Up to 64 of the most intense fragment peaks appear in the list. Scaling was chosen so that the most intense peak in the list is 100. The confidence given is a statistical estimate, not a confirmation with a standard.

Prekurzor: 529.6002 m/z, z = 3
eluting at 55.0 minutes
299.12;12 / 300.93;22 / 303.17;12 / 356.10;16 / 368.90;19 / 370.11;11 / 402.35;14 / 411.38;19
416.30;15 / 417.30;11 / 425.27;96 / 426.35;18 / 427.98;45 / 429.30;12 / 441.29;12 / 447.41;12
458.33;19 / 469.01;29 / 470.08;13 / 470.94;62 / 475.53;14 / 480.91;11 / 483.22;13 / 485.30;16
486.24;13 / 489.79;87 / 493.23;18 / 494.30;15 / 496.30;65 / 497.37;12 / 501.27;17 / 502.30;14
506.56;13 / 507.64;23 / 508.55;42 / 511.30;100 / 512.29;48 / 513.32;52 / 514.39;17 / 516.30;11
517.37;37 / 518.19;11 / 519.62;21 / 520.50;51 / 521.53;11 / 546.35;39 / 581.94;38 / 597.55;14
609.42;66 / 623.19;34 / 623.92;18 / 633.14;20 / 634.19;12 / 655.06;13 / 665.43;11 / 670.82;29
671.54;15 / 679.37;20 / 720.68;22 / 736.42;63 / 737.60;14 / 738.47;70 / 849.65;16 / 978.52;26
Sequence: RM(ox)VFDALEIADYK
ID confidence: 0.99
Alternatives: none found
Modified residues: oxidation on M2 | Elemental formula: C71H111N17O22S | Precursor error: -1.4 ppm | Share of listed intensity explained: 35% | Measured neutral mass: 1585.779 Da
Ion assignments:
299.12;12 <unassigned> / 300.93;22 <unassigned> / 303.17;12 <unassigned> / 356.10;16 <unassigned> / 368.90;19 <b6(2+)> / 370.11;11 <unassigned> / 402.35;14 <unassigned> / 411.38;19 <unassigned>
416.30;15 <unassigned> / 417.30;11 <unassigned> / 425.27;96 <y3> / 426.35;18 <unassigned> / 427.98;45 <unassigned> / 429.30;12 <unassigned> / 441.29;12 <unassigned> / 447.41;12 <unassigned>
458.33;19 <unassigned> / 469.01;29 <unassigned> / 470.08;13 <unassigned> / 470.94;62 <unassigned> / 475.53;14 <unassigned> / 480.91;11 <unassigned> / 483.22;13 <unassigned> / 485.30;16 <unassigned>
486.24;13 <unassigned> / 489.79;87 <b8(2+)> / 493.23;18 <unassigned> / 494.30;15 <unassigned> / 496.30;65 <y4> / 497.37;12 <y4 isotope> / 501.27;17 <unassigned> / 502.30;14 <unassigned>
506.56;13 <unassigned> / 507.64;23 <unassigned> / 508.55;42 <unassigned> / 511.30;100 <unassigned> / 512.29;48 <unassigned> / 513.32;52 <unassigned> / 514.39;17 <unassigned> / 516.30;11 <unassigned>
517.37;37 <unassigned> / 518.19;11 <unassigned> / 519.62;21 <unassigned> / 520.50;51 <unassigned> / 521.53;11 <unassigned> / 546.35;39 <b9(2+)> / 581.94;38 <b10(2+)> / 597.55;14 <unassigned>
609.42;66 <y5> / 623.19;34 <unassigned> / 623.92;18 <unassigned> / 633.14;20 <unassigned> / 634.19;12 <unassigned> / 655.06;13 <unassigned> / 665.43;11 <b5> / 670.82;29 <unassigned>
671.54;15 <unassigned> / 679.37;20 <unassigned> / 720.68;22 <unassigned> / 736.42;63 <b6> / 737.60;14 <b6 isotope> / 738.47;70 <y6> / 849.65;16 <unassigned> / 978.52;26 <b8>

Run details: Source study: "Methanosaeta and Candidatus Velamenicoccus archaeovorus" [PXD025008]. Conditions of this sample: run type: fraction series; organism: Methanosaeta and Candidatus Velamenicoccus archaeovorus (enrichment culture); material: cells; medium: methanogenic medium with limonene as carbon source; extract: 10 000 S pellet (10kS cells); fraction: gel slice 01. Enzyme used for proteolysis: trypsin. Instrument: LTQ Orbitrap Velos; fragmentation: CID. Expect fragment mass errors of up to 0.5 m/z.